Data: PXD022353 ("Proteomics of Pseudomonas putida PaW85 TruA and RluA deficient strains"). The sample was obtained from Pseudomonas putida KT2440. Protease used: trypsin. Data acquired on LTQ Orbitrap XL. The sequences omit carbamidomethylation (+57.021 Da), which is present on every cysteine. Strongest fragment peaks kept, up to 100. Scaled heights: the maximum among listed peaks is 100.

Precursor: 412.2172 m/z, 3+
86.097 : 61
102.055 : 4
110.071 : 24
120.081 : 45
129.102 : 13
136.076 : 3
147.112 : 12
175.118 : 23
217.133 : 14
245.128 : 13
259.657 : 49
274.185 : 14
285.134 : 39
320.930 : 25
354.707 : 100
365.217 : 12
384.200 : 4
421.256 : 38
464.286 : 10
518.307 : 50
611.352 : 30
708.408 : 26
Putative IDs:
- VFHFGEPFVR 0.99
Modified residues: none | Precursor mass error: +0.2 ppm | Matched intensity: 52% | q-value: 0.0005 | Protein's organism: Pseudomonas putida
Peak assignments: [(175.12, "y1"), (274.19, "y2"), (421.26, "y3"), (518.31, "y4"), (259.66, "y4²⁺"), (384.20, "b3"), (217.13, "int. PF-CO"), (245.13, "int. PF"), (285.13, "int. FH"), (102.06, "immonium E"), (110.07, "immonium H"), (120.08, "immonium F")]
Probably mixed in: LPFVFAK (2+, m/z 411.25): y1 147.11, y3 365.22, y4 464.29, y5 611.35, y6 708.41